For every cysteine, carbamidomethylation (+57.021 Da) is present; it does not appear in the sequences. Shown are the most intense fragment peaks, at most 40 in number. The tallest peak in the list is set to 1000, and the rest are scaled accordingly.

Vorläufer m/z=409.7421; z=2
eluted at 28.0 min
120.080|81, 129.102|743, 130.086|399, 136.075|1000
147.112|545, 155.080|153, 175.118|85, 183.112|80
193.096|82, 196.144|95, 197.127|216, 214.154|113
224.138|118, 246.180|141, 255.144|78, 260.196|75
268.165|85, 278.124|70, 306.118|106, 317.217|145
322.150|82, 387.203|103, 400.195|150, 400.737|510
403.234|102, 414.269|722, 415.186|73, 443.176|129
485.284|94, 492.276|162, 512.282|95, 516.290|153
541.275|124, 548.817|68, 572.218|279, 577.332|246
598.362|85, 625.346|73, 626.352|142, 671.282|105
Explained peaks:
147.112 y1
260.196 y2
317.217 y3
414.269 y4
577.332 y5
129.102 y1-18
130.086 y1-17
224.138 b2-18
387.203 b3-18
541.275 b5-18
214.154 a2
400.737 parent-18^2
155.080 int PG
268.165 int PGL
136.075 imm. Y
Peptide: QLYPGLK 98%
Modified residues: none
Theoretical neutral mass: 817.4698 Da
Share of listed intensity explained: 64%
Cleavages seen: 5 of 6
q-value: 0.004
Protein: Argonaute protein wago-1 (wago-1, Q21770)
Organism: Caenorhabditis elegans
Measured neutral mass: 817.470 Da

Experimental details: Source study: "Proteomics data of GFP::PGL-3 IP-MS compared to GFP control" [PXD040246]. The biological source of the sample is Caenorhabditis elegans. Experimental condition: material: embryos; treatment: heat stress (26 °C); extract: GFP-Trap immunoprecipitation. Protease: trypsin. Which instrument and fragmentation? Orbitrap Exploris 480 and HCD.